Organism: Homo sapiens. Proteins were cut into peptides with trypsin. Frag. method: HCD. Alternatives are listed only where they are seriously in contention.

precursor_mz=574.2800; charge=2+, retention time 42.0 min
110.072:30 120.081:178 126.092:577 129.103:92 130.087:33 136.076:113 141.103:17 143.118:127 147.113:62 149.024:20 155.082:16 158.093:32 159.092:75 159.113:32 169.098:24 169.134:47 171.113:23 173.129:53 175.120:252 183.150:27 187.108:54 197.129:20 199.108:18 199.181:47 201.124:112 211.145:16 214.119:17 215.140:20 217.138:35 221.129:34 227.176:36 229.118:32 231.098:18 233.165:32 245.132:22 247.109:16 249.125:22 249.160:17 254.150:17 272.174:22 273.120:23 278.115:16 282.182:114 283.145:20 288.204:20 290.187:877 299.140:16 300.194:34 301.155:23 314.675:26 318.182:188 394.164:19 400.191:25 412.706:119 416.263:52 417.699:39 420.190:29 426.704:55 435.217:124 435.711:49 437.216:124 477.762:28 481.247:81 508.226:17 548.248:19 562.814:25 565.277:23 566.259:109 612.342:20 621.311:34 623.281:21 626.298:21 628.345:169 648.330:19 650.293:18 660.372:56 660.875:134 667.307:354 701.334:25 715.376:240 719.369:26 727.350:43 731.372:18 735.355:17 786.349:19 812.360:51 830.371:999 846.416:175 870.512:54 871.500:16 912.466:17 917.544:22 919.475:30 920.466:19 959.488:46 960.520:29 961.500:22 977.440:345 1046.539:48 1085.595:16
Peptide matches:
#1 [Acetyl]-KFYTEFDR	90%
#2 K[Acetyl]FYTEFDR	10%
PTMs: acetylation on the N-terminus
Elemental formula: C54H74N12O16
Theoretical neutral mass: 1146.5346 Da
Error: +9.5 ppm
Matched intensity: 51%
Bond coverage: 6 of 7
Marked peaks for the first candidate: y_6+ at 830.371, a_2+ at 290.187, y_5+ at 667.307, y_7+ at 977.440, y_1+ at 175.120, b_2+ at 318.182, immonium F at 120.081, a_1+ at 143.118, y_3+ at 437.216, immonium Y at 136.076, y_4+ at 566.259, b_3+ at 481.247, y_6-H2O+ at 812.360, y_1-NH3+ at 158.093, y_3-NH3+ at 420.190, p-H2O++ at 565.277, b_1+ at 171.113, y_2-NH3+ at 273.120, b_2-NH3+ at 301.155, int(YTE) at 394.164, y_4-H2O+ at 548.248, int(TE) at 231.098